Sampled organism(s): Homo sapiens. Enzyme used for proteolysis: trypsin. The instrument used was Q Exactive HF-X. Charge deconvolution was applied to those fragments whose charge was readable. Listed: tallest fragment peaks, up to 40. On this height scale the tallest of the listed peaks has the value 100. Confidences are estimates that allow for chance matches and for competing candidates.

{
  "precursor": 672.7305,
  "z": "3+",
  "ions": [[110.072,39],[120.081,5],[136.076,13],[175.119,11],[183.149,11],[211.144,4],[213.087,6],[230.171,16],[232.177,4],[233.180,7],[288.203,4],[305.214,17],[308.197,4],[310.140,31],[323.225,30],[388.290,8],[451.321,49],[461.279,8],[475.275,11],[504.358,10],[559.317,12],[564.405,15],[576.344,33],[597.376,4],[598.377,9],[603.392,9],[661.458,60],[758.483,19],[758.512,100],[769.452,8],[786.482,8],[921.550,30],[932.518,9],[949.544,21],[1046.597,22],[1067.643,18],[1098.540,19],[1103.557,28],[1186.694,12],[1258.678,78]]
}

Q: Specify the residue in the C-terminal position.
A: It is lysine (K).

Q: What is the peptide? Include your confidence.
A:
1. (+304.21)-RDPIYPPDPPIK(+304.21) [confident]

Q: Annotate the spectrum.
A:
y1: 451.32
y2: 564.41
y3: 661.46
y4: 758.51
y7: 1067.64
b2: 576.34
b4: 786.48
b5: 949.54
b5 2+: 475.28
b6: 1046.60
b8: 1258.68
b2-NH3: 559.32
b4-NH3: 769.45
b5-NH3: 932.52
a4: 758.48
a5: 921.55
internal PI-CO: 183.15
internal PI: 211.14
internal DP: 213.09
internal PPI: 308.20
internal PPD: 310.14
imm. Y: 136.08
whole tag: 305.21

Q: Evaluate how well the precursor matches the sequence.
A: We calculate m/z 672.7306, so the error is -0.2 ppm.

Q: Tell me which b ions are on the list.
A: b2, b4, b5, b6 and b8.